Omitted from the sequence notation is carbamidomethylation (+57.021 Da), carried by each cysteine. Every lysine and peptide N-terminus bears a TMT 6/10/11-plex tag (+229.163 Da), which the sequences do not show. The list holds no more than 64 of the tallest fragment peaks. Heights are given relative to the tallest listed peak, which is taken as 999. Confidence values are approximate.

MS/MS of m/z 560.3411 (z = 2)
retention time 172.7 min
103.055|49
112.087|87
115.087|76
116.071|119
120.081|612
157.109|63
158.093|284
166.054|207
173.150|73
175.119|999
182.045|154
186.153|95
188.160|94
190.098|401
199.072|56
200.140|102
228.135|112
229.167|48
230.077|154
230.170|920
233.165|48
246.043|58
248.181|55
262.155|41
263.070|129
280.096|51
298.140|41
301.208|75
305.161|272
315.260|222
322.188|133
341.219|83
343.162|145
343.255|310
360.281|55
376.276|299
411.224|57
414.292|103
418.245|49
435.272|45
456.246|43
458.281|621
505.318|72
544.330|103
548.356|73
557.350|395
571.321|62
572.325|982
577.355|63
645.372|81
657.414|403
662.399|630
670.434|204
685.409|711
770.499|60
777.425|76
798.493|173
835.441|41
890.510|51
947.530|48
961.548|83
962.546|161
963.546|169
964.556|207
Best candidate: LDNLIFR
Confidence: 99%
PTMs: only the fixed ones | Elemental formula: C49[13C]4H87N12[15N]O13 | Calculated mass: 1118.6651 Da | Precursor error: +2.3 ppm | Measured neutral mass: 1118.668 Da
Interpreted peaks:
imm R-NH3	112.087
imm F	120.081
y1-H2O	157.109
y1-NH3	158.093
y1	175.119
internal NL-CO	200.140
internal NL	228.135
internal DN	230.077
intact tag	230.170
y2-NH3	305.161
a1	315.260
y2	322.188
internal NLI	341.219
internal DNL	343.162
b1	343.255
y3-NH3	418.245
y3	435.272
internal DNLI	456.246
b2	458.281
a3	544.330
y4	548.356
b3	572.325
y5-NH3	645.372
a4	657.414
y5	662.399
b4	685.409
a5	770.499
y6	777.425
b5	798.493

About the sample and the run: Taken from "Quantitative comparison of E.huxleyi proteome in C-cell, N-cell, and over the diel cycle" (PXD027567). Species of origin: Emiliania huxleyi. enzyme=trypsin. Recorded with HCD fragmentation (instrument: Q Exactive HF).